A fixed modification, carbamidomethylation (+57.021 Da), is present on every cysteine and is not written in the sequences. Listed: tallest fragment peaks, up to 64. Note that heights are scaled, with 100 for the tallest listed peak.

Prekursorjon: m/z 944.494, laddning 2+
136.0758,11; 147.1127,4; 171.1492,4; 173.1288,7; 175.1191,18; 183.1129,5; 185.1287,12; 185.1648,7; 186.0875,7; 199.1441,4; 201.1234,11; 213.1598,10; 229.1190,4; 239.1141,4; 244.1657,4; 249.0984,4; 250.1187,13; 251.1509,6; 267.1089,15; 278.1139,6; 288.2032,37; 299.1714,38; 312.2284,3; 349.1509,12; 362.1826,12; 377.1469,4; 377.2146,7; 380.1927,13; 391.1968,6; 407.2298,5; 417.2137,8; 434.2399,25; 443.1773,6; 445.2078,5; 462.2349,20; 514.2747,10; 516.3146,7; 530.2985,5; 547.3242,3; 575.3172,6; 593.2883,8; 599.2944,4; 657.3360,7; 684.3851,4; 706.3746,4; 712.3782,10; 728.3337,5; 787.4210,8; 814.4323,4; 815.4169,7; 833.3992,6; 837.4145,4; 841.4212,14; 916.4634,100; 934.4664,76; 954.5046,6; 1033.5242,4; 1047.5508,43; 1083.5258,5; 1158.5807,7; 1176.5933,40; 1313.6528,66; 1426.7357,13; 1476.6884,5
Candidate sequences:
- IANYIHELPMISETTR (90%)
Modifications: none
Formula: C83H134N22O26S
Bond coverage: 12 of 15
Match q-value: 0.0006
Observed mass: 1886.973 Da
Residues whose order the peaks leave open: I1-A2, S12-E13
Fragment ions:
136.0758,11 "immonium Y"; 147.1127,4 "none"; 171.1492,4 "none"; 173.1288,7 "int IS-CO"; 175.1191,18 "y1"; 183.1129,5 "int IS-H2O"; 185.1287,12 "b2"; 185.1648,7 "none"; 186.0875,7 "int AN"; 199.1441,4 "none"; 201.1234,11 "int IS"; 213.1598,10 "none"; 229.1190,4 "none"; 239.1141,4 "int HE-CO"; 244.1657,4 "none"; 249.0984,4 "int HE-H2O"; 250.1187,13 "int NY-CO"; 251.1509,6 "int IH"; 267.1089,15 "int HE"; 278.1139,6 "int NY"; 288.2032,37 "none"; 299.1714,38 "b3"; 312.2284,3 "none"; 349.1509,12 "int ANY"; 362.1826,12 "int IHE-H2O"; 377.1469,4 "none"; 377.2146,7 "y3"; 380.1927,13 "int IHE"; 391.1968,6 "int NYI"; 407.2298,5 "none"; 417.2137,8 "none"; 434.2399,25 "a4"; 443.1773,6 "none"; 445.2078,5 "b4-NH3"; 462.2349,20 "b4"; 514.2747,10 "none"; 516.3146,7 "none"; 530.2985,5 "none"; 547.3242,3 "a5"; 575.3172,6 "b5"; 593.2883,8 "y5"; 599.2944,4 "none"; 657.3360,7 "y11^2"; 684.3851,4 "a6"; 706.3746,4 "y6"; 712.3782,10 "b6"; 728.3337,5 "none"; 787.4210,8 "none"; 814.4323,4 "none"; 815.4169,7 "none"; 833.3992,6 "none"; 837.4145,4 "y7"; 841.4212,14 "b7"; 916.4634,100 "y8-H2O"; 934.4664,76 "y8"; 954.5046,6 "b8"; 1033.5242,4 "none"; 1047.5508,43 "y9"; 1083.5258,5 "none"; 1158.5807,7 "y10-H2O"; 1176.5933,40 "y10"; 1313.6528,66 "y11"; 1426.7357,13 "y12"; 1476.6884,5 "none"

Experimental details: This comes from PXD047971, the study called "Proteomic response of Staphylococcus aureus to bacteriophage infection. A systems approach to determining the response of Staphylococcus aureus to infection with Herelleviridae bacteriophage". The sample is from Staphylococcus aureus. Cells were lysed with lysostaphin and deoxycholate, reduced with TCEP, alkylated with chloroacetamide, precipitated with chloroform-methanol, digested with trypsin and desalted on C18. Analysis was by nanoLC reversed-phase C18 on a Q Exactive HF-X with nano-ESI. Recorded for this sample: strain: SA191REV (sequence type 239); material: cells; medium: LB. The digesting enzyme was trypsin.